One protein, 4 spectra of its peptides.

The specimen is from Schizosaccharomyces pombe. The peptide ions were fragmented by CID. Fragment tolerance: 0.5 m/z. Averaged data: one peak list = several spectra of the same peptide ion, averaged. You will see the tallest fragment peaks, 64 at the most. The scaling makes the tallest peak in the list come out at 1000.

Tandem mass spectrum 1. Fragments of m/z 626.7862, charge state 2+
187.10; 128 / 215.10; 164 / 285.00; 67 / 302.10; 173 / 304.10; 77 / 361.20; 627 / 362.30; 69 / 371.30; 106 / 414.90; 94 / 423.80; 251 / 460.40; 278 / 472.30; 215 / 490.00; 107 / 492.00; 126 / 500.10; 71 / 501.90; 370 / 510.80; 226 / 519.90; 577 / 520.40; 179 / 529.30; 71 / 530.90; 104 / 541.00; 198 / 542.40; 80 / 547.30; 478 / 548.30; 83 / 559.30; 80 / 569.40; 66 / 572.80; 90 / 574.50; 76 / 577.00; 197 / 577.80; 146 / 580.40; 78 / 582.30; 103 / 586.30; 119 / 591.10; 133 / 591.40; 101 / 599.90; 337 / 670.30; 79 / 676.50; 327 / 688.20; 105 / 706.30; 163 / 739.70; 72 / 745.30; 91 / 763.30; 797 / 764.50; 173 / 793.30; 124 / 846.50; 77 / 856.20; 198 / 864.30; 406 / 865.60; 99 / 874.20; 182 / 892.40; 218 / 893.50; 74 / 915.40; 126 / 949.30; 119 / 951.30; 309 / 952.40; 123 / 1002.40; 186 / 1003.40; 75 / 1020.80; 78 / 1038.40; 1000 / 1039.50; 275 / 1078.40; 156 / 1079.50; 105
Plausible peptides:
1. DVSSTSESVGER - 99%
Peaks accounted for: 187.10 a2; 215.10 b2; 285.00 b3-NH3; 302.10 b3; 304.10 y2; 361.20 y3; 362.30 y3 isotope; 519.90 y10++; 529.30 y5-H2O; 547.30 y5; 548.30 y5 isotope; 559.30 b6-H2O; 569.40 y11++; 676.50 y6; 688.20 b7-H2O; 706.30 b7; 745.30 y7-H2O; 763.30 y7; 793.30 b8; 846.50 y8-H2O; 864.30 y8; 892.40 b9; 893.50 b9 isotope; 949.30 b10; 951.30 y9; 952.40 y9 isotope; 1038.40 y10; 1039.50 y10 isotope; 1078.40 b11; 1079.50 b11 isotope

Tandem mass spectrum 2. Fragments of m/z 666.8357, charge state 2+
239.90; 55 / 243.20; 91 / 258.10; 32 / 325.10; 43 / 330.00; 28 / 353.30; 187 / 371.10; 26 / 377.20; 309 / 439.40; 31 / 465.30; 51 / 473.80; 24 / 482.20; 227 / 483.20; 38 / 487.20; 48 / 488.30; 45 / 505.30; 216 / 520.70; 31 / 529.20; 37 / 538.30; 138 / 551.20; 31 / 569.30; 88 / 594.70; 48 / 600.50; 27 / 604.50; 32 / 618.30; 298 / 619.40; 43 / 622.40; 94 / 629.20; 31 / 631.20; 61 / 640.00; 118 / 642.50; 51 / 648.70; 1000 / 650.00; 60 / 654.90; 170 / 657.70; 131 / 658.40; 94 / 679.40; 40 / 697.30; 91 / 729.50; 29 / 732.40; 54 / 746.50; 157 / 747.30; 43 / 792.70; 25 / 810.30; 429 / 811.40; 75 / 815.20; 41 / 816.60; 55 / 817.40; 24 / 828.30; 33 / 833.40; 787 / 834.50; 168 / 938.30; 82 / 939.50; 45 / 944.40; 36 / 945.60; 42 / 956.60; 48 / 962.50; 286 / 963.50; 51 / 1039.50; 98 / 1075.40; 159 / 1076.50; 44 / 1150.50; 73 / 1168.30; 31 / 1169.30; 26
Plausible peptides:
1. EQLESQLQTEK - 99%
Peaks accounted for: 353.30 b3-H2O; 371.10 b3; 377.20 y3; 482.20 b4-H2O; 487.20 y4-H2O; 505.30 y4; 538.30 y9++; 569.30 b5-H2O; 618.30 y5; 619.40 y5 isotope; 657.70 parent-H2O++; 697.30 b6-H2O; 746.50 y6; 810.30 b7-H2O; 828.30 b7; 833.40 y7; 834.50 y7 isotope; 944.40 y8-H2O; 956.60 b8; 962.50 y8; 963.50 y8 isotope; 1039.50 b9-H2O

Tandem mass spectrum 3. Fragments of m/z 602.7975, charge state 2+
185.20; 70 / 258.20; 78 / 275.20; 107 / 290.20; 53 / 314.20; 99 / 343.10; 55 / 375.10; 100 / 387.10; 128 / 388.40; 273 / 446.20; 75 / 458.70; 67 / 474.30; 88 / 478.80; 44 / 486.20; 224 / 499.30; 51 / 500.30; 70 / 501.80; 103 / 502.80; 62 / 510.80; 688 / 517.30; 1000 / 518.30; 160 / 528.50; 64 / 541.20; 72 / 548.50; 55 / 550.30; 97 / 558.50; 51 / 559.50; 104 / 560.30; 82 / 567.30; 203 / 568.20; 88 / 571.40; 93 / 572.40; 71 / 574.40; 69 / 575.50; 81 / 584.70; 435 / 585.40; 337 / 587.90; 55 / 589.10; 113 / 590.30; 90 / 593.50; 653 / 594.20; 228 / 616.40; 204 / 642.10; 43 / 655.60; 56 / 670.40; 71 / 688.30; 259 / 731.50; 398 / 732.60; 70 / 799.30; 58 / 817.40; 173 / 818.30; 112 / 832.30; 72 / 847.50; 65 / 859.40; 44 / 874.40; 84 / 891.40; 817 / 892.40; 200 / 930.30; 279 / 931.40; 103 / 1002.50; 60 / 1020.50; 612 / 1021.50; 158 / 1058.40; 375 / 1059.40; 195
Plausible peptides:
1. ALEC[Carbamidomethyl]DVEIQK - 99%
Peaks accounted for: 185.20 b2; 258.20 y2-NH3; 275.20 y2; 314.20 b3; 388.40 y3; 474.30 b4; 499.30 y4-H2O; 500.30 y4-NH3; 510.80 y8++; 517.30 y4; 518.30 y4 isotope; 567.30 y9++; 589.10 b5; 593.50 parent-H2O++; 616.40 y5; 670.40 b6-H2O; 688.30 b6; 731.50 y6; 732.60 y6 isotope; 799.30 b7-H2O; 817.40 b7; 818.30 b7 isotope; 874.40 y7-NH3; 891.40 y7; 892.40 y7 isotope; 930.30 b8; 931.40 b8 isotope; 1002.50 y8-H2O; 1020.50 y8; 1021.50 y8 isotope; 1058.40 b9; 1059.40 b9 isotope

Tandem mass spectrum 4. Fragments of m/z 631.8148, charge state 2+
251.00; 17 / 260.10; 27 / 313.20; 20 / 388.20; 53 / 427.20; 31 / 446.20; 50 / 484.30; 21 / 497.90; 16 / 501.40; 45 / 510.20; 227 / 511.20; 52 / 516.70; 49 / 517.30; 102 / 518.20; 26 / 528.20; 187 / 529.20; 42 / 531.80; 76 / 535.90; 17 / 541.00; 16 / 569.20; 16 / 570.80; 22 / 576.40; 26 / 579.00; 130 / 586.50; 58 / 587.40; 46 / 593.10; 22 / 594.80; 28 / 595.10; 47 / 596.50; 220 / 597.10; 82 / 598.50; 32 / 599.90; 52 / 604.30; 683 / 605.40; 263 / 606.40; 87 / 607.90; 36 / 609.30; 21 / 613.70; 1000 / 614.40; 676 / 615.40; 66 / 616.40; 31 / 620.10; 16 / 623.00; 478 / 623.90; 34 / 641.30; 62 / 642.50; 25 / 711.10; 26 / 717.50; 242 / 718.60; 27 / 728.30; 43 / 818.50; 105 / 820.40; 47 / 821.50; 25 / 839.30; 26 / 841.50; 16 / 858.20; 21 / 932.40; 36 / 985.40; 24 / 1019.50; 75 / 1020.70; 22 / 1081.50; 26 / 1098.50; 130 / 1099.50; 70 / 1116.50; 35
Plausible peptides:
1. ENSNTLSEQIK - 99%
Peaks accounted for: 260.10 y2; 313.20 b3-H2O; 388.20 y3; 427.20 b4-H2O; 510.20 y9++; 517.30 y4; 528.20 b5-H2O; 604.30 y5; 605.40 y5 isotope; 623.00 parent-H2O++; 641.30 b6-H2O; 717.50 y6; 718.60 y6 isotope; 728.30 b7-H2O; 818.50 y7; 932.40 y8; 985.40 b9-H2O; 1019.50 y9; 1098.50 b10-H2O

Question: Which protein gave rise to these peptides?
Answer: Nucleoporin alm1 (alm1, Q9UTK5).